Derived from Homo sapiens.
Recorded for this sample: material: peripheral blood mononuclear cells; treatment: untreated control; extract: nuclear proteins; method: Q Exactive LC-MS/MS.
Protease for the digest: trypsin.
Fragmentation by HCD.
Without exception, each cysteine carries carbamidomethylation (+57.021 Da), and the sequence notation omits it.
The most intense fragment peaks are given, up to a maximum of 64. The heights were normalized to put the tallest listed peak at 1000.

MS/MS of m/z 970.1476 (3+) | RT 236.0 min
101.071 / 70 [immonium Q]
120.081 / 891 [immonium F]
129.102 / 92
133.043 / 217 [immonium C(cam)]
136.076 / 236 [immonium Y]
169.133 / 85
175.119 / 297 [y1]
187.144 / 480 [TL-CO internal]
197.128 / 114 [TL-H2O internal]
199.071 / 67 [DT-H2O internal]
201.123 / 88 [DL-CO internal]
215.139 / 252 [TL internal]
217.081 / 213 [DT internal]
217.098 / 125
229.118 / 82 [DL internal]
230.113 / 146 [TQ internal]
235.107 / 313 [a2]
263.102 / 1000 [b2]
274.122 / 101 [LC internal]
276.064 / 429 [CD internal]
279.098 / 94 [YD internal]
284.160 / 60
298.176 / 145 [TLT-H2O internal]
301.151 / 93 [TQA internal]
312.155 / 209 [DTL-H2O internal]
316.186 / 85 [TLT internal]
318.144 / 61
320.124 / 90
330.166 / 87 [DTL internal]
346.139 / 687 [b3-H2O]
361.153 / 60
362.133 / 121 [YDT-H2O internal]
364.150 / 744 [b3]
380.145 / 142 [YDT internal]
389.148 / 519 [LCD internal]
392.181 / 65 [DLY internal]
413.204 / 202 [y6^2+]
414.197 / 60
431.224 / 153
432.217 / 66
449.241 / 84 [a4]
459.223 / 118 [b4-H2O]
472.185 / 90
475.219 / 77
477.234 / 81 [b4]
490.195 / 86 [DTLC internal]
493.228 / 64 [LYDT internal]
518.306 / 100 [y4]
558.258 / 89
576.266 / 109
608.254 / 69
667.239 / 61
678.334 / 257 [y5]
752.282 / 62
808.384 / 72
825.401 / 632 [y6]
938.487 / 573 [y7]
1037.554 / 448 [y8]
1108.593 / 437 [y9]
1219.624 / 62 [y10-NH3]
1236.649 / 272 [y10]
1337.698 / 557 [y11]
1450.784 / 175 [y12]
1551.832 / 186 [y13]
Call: FDTLCDLYDTLTITQAVIFCNTKR
Match confidence: 99%
Mods: only the fixed ones
Molecular formula: C128H202N32O41S2
Monoisotopic mass: 2907.4147 Da
Error: +2.2 ppm
Source protein: Eukaryotic initiation factor 4A-III (EIF4A3, P38919)
Residues: 265-288
Precursor neutral mass: 2907.421 Da